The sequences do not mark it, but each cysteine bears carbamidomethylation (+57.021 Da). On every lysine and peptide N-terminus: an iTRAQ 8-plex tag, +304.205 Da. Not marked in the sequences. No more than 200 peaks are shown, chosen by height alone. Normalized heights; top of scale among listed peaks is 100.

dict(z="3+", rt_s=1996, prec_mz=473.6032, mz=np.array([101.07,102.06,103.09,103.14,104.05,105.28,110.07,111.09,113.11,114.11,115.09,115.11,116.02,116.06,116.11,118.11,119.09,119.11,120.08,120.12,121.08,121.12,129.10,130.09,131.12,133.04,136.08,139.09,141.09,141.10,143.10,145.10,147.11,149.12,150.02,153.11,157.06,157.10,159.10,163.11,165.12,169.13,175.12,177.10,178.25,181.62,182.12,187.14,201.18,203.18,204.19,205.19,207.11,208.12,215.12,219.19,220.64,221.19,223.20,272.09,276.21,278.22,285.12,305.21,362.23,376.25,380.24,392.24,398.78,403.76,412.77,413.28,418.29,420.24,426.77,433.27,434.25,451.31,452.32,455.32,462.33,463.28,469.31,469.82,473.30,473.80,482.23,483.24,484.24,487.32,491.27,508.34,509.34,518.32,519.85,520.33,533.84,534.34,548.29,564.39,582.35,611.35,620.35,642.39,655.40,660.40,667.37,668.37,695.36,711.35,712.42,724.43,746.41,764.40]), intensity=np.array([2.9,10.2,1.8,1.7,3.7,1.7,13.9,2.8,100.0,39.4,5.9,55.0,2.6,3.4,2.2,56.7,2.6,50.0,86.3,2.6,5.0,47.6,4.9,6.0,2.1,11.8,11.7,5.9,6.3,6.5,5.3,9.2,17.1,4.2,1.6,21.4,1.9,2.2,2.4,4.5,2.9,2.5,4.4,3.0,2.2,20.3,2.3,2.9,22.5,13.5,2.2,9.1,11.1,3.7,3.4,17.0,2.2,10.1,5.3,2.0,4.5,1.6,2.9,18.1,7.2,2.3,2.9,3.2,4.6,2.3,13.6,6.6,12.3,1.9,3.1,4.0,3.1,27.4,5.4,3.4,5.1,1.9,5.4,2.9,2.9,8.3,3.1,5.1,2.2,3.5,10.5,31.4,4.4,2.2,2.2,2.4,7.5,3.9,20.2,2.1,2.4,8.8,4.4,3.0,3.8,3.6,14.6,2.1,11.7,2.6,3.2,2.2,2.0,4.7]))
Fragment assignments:
451.31 y_1+
724.43 y_3+
362.23 b_1+
491.27 b_2+
548.29 b_3+
695.36 b_4+
463.28 a_2+
667.37 a_4+
102.06 Imm-E
133.04 Imm-C(cam)
305.21 tag ion
113.11 tag reporter
114.11 tag reporter
115.11 tag reporter
116.11 tag reporter
118.11 tag reporter
119.11 tag reporter
120.12 tag reporter
121.12 tag reporter
452.32 y_1+ isotope
668.37 a_4+ isotope
Ranking:
#1 GEGFLCK: very high, 98%
PTMs: only the fixed ones; Elemental formula: C49[13C]14H103N15[15N]2O17S; Precursor mass error: +2.0 ppm; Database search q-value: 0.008; Neutral mass: 1417.788 Da

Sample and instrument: Sampled organism(s): Capra hircus. Proteins were subjected to digestion with trypsin. The experiment used Q Exactive HF as its mass spectrometer.